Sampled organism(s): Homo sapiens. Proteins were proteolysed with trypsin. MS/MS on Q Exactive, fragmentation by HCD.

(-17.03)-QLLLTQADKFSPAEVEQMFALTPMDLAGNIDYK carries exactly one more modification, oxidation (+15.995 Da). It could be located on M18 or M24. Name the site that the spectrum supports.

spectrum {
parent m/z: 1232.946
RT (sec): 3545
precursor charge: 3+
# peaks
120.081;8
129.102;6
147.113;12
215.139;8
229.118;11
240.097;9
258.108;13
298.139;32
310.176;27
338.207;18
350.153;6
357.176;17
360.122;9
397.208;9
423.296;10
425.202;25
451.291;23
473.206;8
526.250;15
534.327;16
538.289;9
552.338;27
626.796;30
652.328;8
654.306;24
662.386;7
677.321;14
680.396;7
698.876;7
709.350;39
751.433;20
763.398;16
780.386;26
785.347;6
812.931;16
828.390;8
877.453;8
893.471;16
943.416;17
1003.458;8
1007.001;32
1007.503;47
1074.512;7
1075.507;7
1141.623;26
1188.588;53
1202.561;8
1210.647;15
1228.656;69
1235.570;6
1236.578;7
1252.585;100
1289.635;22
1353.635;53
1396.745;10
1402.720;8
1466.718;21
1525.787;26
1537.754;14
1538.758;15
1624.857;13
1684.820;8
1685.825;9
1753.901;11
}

The answer is M24, corresponding to (-17.03)-QLLLTQADKFSPAEVEQMFALTPM(+15.99)DLAGNIDYK. Localization to M24 is in line with b18^2+ at 1007.001, y11 at 1252.585 and y12 at 1353.635; localization to M18 is not.

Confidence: near certain
Peak annotations: 147.113 is y1, 310.176 is y2, 425.202 is y3, 538.289 is y4, 652.328 is y5, 709.350 is y6, 780.386 is y7, 893.471 is y8, 1252.585 is y11, 626.796 is y11^2+, 1353.635 is y12, 677.321 is y12^2+, 1466.718 is y13, 1537.754 is y14, 1684.820 is y15, 338.207 is b3, 451.291 is b4, 552.338 is b5, 680.396 is b6, 751.433 is b7, 1141.623 is b10, 1228.656 is b11, 1396.745 is b13, 698.876 is b13^2+, 1525.787 is b14, 763.398 is b14^2+, 1624.857 is b15, 812.931 is b15^2+, 1753.901 is b16, 877.453 is b16^2+, 1007.001 is b18^2+, 129.102 is y1-H2O, 1188.588 is y11-CH4SO, 1235.570 is y11-NH3, 1289.635 is y12-CH4SO, 1402.720 is y13-CH4SO, 534.327 is b5-H2O, 662.386 is b6-H2O, 1210.647 is b11-H2O, 1685.825 is b31-NH3^2+, 423.296 is a4, 215.139 is internal-LT, 229.118 is internal-EV, 240.097 is internal-EQ-H2O, 258.108 is internal-EQ, 298.139 is internal-PAE, 350.153 is internal-MFA, 357.176 is internal-VEQ, 360.122 is internal-PM(+15.99)D, 397.208 is internal-PAEV, 473.206 is internal-PM(+15.99)DL, 526.250 is internal-PAEVE, 654.306 is internal-PAEVEQ, 120.081 is immonium F, 1007.503 is b18^2+ iso1, 1236.578 is y11-NH3 iso1, 1538.758 is y14 iso1